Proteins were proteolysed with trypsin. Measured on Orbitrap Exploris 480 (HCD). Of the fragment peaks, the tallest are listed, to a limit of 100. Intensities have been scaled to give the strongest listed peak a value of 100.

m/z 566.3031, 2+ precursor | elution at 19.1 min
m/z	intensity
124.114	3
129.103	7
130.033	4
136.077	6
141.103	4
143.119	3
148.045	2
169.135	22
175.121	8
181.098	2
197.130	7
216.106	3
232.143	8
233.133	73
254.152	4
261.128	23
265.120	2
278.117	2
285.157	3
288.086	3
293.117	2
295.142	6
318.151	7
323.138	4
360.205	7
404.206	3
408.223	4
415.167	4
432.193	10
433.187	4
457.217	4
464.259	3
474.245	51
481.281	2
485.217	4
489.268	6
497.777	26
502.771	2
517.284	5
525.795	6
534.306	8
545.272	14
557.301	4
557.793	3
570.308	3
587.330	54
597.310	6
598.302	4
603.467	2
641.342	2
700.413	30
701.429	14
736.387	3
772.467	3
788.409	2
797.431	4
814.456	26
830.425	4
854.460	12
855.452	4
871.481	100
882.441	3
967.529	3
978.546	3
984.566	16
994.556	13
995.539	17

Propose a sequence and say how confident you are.
M(ox)LGNLINQGR [99%]

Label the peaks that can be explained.
175.121 -> y1 | 197.130 -> b2-CH4SO | 232.143 -> y2 | 233.133 -> a2 | 254.152 -> b3-CH4SO | 261.128 -> b2 | 285.157 -> int. LGN | 318.151 -> b3 | 360.205 -> y3 | 415.167 -> b4-NH3 | 432.193 -> b4 | 457.217 -> y4-NH3 | 474.245 -> y4 | 481.281 -> b5-CH4SO | 517.284 -> a5 | 534.306 -> precursor-CH4SO^2 | 545.272 -> b5 | 557.301 -> precursor-H2O^2 | 557.793 -> precursor-NH3^2 | 570.308 -> y5-NH3 | 587.330 -> y5 | 641.342 -> b6-NH3 | 700.413 -> y6 | 797.431 -> y7-NH3 | 814.456 -> y7 | 854.460 -> y8-NH3 | 871.481 -> y8 | 967.529 -> y9-NH3 | 984.566 -> y9